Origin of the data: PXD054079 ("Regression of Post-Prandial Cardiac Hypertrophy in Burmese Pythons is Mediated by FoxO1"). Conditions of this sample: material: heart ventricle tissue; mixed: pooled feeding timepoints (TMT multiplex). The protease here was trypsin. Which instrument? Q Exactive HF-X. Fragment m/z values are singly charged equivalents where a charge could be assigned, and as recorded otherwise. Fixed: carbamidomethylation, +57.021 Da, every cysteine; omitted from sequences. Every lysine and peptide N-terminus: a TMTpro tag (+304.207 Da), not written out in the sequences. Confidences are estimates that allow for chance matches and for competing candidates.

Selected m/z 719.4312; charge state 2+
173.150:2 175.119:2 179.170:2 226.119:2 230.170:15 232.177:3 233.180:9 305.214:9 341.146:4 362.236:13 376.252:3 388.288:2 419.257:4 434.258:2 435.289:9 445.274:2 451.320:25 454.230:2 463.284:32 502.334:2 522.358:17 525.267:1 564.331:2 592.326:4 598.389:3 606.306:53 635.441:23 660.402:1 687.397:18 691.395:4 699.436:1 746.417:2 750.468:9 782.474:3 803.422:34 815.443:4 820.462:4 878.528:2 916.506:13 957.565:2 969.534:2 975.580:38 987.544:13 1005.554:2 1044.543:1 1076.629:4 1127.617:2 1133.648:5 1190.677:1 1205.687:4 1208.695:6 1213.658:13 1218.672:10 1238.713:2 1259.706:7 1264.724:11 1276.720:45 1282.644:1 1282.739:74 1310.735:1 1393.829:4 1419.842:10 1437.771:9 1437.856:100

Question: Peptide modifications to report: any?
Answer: No, there is none to report.

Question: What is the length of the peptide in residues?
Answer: Its length is 8 residues.

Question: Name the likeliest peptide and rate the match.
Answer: GTPQDLAK
Conf.: 99%

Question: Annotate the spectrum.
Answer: 1437.856 [parent] | 975.580 [y6] | 803.422 [b5] | 463.284 [b2] | 451.320 [y1] | 635.441 [y3] | 522.358 [y2] | 362.236 [b1] | 987.544 [b7] | 916.506 [b6] | 305.214 [cleaved tag] | 435.289 [a2] | 750.468 [y4] | 341.146 [PQD internal] | 1076.629 [y7] | 454.230 [PQDL internal] | 878.528 [y5] | 957.565 [y6-H2O] | 445.274 [b2-H2O] | 969.534 [b7-H2O] | 525.267 [PQDLA internal]

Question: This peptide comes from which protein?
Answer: Talin-1 isoform X1 (TLN1, A0A9F2WIY9), residues 1278 to 1285.